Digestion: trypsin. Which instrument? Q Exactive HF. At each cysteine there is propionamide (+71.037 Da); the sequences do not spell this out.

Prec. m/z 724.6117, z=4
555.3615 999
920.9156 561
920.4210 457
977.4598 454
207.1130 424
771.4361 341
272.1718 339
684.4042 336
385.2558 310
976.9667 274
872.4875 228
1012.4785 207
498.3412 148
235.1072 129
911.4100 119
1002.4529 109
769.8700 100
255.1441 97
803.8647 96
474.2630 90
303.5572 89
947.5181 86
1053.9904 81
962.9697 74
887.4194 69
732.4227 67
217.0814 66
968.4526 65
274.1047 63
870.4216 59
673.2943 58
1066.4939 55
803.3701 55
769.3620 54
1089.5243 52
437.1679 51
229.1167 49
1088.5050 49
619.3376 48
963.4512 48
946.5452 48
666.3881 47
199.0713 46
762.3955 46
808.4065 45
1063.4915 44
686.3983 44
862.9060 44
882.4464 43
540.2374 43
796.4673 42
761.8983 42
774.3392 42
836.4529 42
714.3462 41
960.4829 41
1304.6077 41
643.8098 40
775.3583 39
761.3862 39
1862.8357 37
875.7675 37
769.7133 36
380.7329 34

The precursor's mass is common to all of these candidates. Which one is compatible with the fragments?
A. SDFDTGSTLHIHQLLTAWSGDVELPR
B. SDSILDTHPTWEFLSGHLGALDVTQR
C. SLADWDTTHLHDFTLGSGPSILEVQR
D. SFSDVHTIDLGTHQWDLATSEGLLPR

SFSDVHTIDLGTHQWDLATSEGLLPR, listed as D. Ion matches (b and y): 3 for A, 0 for B, 0 for C and 18 for D.

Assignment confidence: 99%
Annotated peaks:
272.1718,y2
385.2558,y3
498.3412,y4
555.3615,y5
684.4042,y6
771.4361,y7
872.4875,y8
235.1072,b2
437.1679,b4
673.2943,b6
774.3392,b7
887.4194,b8
1002.4529,b9
769.8700,b14^2+
862.9060,b15^2+
920.4210,b16^2+
976.9667,b17^2+
1012.4785,b18^2+
255.1441,y2-17
666.3881,y6-18
882.4464,y16-17^2+
911.4100,b16-18^2+
968.4526,b17-17^2+
1053.9904,b19-18^2+
207.1130,a2
199.0713,int SE-18
217.0814,int SE
229.1167,int ID
274.1047,int SEG
920.9156,b16^2+ 13C
977.4598,b17^2+ 13C